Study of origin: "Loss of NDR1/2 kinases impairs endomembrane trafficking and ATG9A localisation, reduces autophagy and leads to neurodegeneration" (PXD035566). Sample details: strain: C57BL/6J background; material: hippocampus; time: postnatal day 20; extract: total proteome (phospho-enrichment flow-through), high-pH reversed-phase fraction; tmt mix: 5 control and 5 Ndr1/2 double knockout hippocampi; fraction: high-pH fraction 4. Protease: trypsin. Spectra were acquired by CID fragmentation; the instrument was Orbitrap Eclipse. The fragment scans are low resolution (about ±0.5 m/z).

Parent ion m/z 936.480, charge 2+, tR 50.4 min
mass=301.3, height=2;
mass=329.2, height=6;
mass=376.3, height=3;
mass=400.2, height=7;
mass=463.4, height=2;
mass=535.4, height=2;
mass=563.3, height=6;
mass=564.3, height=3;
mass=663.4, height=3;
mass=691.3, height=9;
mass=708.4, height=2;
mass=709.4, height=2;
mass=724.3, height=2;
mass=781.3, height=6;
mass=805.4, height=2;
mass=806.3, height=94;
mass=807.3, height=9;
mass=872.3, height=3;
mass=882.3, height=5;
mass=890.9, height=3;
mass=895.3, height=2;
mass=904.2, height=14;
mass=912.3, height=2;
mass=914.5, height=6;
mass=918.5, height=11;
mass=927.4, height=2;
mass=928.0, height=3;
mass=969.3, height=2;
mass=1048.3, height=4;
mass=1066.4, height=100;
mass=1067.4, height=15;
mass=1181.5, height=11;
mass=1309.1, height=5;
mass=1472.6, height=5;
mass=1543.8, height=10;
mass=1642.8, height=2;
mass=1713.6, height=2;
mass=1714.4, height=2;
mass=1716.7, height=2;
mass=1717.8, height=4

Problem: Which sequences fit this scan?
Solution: [TMT6plex]-VAYQDPSTGC[Carbamidomethyl]TSK[TMT6plex]
Assignment confidence: 0.99
Could also be: none in contention

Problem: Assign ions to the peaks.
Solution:
y8	1066.4
b5	806.3
y8 M+1	1067.4
y9	1181.5
y12	1543.8
b5 M+1	807.3
b4	691.3
b2	400.2
b3	563.3
y5	781.3
b1	329.2
y6	882.3
y11	1472.6
y8-H2O	1048.3
y1	376.3
a4	663.4
y2	463.4
y4	724.3
y7	969.3
a1	301.3
a3	535.4

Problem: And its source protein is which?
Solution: Ras and Rab interactor 1 (Rin1, Q921Q7), residues 619 to 631.